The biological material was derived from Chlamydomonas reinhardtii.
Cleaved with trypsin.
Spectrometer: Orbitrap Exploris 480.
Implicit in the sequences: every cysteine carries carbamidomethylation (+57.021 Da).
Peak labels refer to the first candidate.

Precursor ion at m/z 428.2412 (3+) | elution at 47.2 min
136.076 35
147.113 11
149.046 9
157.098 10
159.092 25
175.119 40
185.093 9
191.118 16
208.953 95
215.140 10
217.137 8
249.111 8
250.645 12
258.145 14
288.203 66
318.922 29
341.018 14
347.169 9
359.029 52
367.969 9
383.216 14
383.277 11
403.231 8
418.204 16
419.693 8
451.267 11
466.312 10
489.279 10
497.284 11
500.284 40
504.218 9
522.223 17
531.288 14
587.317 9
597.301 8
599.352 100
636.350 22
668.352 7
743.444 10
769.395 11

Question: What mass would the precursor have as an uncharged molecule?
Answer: 1281.702 Da, the result of (m/z minus 1.00728) times 3.

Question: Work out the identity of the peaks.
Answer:
  599.352 b5
  288.203 y2
  175.119 y1
  500.284 y4
  383.216 b7-18^2
  250.645 y4^2
  383.277 b3
  466.312 b4-18
  587.317 y5
  403.231 y3

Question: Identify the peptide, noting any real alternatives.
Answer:
1) RLLTDPSPDLR, 99%